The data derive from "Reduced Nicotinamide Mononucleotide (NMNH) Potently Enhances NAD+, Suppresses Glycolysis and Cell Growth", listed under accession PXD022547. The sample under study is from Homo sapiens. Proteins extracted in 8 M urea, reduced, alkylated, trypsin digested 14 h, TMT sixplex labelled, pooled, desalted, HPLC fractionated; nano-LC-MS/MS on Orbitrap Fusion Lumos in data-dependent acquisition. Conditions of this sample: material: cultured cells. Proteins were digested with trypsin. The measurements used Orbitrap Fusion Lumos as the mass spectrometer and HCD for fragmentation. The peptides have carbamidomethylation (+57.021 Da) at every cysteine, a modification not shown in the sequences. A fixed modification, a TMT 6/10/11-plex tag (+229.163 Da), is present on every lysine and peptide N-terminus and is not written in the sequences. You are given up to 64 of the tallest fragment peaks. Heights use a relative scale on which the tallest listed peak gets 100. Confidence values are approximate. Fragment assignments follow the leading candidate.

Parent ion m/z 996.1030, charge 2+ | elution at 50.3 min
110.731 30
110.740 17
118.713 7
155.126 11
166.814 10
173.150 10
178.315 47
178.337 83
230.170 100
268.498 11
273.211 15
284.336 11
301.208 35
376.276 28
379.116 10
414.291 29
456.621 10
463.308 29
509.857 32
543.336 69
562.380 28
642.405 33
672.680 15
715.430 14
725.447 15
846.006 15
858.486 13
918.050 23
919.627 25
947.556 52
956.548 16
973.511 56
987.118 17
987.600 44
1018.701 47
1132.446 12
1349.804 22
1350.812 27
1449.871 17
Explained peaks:
376.276: y1 +K
463.308: y2 +S
562.380: y3 +V
919.627: y4 +K
1018.701: y5 +V
1349.804: y8 +SED
846.006: y11++ +LEV
301.208: b1 +A
414.291: b2 +L
543.336: b3 +E
642.405: b4 +V
858.486: b6 +SE
973.511: b7 +D
715.430: b9++ +VK
273.211: a1
987.600: prec-NH3++
230.170: whole tag
1350.812: y8 isotope
Match: ALEVSEDVKVSK
Chance of being right: 0.99
Modified residues: only the fixed ones; Monoisotopic mass: 1990.1919 Da; Bond coverage: 10 of 11; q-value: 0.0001; Source protein: Melanoma-associated antigen D2 (MAGED2, Q9UNF1); Protein positions: 48-59; Neutral mass: 1990.191 Da